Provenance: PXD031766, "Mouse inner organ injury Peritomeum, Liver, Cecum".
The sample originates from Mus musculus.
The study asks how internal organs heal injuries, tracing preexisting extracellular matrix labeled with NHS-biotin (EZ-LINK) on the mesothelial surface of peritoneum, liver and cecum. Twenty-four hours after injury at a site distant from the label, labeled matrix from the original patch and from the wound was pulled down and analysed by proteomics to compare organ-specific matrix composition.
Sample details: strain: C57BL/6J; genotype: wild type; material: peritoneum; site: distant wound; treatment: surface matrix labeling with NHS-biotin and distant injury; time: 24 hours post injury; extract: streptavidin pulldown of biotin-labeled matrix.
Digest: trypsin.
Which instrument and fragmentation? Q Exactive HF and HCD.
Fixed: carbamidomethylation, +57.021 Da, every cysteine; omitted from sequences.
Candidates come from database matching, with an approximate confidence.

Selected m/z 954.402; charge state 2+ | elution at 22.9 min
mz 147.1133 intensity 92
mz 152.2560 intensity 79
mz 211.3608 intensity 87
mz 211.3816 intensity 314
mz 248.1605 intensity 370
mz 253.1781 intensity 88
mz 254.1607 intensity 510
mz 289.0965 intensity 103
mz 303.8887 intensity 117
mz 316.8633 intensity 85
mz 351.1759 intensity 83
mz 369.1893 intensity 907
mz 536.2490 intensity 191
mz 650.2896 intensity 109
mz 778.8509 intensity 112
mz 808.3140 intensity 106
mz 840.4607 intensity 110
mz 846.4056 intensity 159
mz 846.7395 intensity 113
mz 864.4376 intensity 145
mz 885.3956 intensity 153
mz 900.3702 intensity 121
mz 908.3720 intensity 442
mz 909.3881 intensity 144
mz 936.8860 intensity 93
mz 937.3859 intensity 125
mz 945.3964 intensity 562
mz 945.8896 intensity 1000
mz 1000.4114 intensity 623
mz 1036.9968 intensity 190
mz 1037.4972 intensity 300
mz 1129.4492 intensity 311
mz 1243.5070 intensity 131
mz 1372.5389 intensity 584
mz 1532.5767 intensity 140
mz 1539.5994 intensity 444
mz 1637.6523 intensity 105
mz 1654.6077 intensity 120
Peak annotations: [(147.1133, "y1"), (248.1605, "y2"), (254.1607, "b2"), (289.0965, "internal-CQ"), (351.1759, "b3-18"), (369.1893, "b3"), (536.2490, "y4"), (885.3956, "b8"), (908.3720, "y7"), (945.3964, "prec-18^2"), (945.8896, "prec-17^2"), (1000.4114, "b9"), (1129.4492, "b10"), (1243.5070, "b11"), (1372.5389, "b12"), (1532.5767, "b13"), (1539.5994, "y13"), (1654.6077, "y14")]
What it could be:
* RPDGEGCIDENECQTK [confident, 99%]
PTMs: only the fixed ones | Elemental formula: C73H118N24O32S2 | Calculated monoisotopic mass: 1906.7785 Da | Bond coverage: 10 of 15 | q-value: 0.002 | Measured neutral mass: 1906.789 Da